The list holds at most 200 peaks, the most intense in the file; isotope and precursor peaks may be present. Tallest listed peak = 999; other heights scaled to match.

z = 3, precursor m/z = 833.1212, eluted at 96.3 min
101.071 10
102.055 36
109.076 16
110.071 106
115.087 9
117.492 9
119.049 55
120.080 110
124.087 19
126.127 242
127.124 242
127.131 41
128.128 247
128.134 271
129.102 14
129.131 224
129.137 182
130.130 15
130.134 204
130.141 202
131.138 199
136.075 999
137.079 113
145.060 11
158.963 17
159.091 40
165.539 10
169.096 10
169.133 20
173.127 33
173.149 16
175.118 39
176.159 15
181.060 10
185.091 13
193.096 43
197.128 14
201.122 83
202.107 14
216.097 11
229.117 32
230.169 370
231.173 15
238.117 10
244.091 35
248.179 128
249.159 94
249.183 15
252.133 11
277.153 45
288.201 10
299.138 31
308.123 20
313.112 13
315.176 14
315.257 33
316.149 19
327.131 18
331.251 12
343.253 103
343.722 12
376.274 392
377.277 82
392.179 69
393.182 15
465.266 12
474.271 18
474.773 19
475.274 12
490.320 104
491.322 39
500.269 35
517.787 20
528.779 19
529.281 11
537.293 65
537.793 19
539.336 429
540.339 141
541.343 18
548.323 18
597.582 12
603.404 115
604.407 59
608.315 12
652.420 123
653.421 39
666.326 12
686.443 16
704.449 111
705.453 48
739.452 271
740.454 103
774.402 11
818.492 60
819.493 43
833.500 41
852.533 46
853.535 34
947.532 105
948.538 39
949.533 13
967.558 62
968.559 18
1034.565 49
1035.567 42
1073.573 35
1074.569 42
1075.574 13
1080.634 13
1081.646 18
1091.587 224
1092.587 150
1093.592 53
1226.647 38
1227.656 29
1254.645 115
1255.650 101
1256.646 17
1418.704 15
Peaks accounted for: 102.055: imm E, 120.080: imm F, 126.127: reporter ion, 127.124: reporter ion, 127.131: reporter ion, 128.128: reporter ion, 128.134: reporter ion, 129.131: reporter ion, 129.137: reporter ion, 130.130: reporter ion, 130.134: reporter ion, 130.141: reporter ion, 131.138: reporter ion, 136.075: imm Y, 137.079: imm Y iso1, 145.060: internal SG, 173.127: internal IS-CO, 201.122: internal IS, 216.097: internal TN, 229.117: internal LD, 230.169: intact tag, 231.173: intact tag iso1, 244.091: internal NE, 249.159: internal YL-CO, 277.153: internal YL, 299.138: internal YY-CO, 308.123: internal SGY, 315.257: a1, 316.149: internal DIS, 327.131: internal YY, 343.253: b1, 376.274: y1, 377.277: y1 iso1, 392.179: internal YLD, 393.182: internal YLD iso1, 490.320: b2, 491.322: b2 iso1, 539.336: y2, 540.339: y2 iso1, 541.343: y2 iso2, 603.404: b3, 604.407: b3 iso1, 652.420: y3, 653.421: y3 iso1, 686.443: b4-H2O, 704.449: b4, 705.453: b4 iso1, 739.452: y4, 740.454: y4 iso1, 818.492: b5, 819.493: b5 iso1, 852.533: y5, 853.535: y5 iso1, 947.532: b6, 948.538: b6 iso1, 949.533: b6 iso2, 967.558: y6, 968.559: y6 iso1, 1034.565: b7, 1035.567: b7 iso1, 1073.573: b8-H2O, 1074.569: b8-NH3, 1075.574: b8-NH3 iso1, 1080.634: y7, 1091.587: b8, 1092.587: b8 iso1, 1093.592: b8 iso2, 1226.647: a9, 1227.656: a9 iso1, 1254.645: b9, 1255.650: b9 iso1, 1256.646: b9 iso2
Assignment: (tmt)-LFLTNESGYYLDISLYK(tmt) (high)
Modified residues: a TMT 6/10/11-plex tag on the N-terminus and a TMT 6/10/11-plex tag on K17; Monoisotopic mass: 2496.3558 Da; Error: -5.6 ppm; Bonds covered: 16 of 16; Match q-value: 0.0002; Protein: Acetyl-CoA carboxylase 1 (Acaca, Q5SWU9); Residues whose order the peaks leave open: none

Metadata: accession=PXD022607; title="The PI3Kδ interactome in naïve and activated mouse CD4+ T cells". Source organism: Mus musculus. Recorded for this sample: material: CD4+ T cell blasts; extract: streptavidin affinity purification; mixed: p110δ-AviTag vs control pull-down, unstimulated vs TCR-stimulated. The proteins were cleaved with trypsin. Fragmentation by HCD; spectra measured on Q Exactive Plus.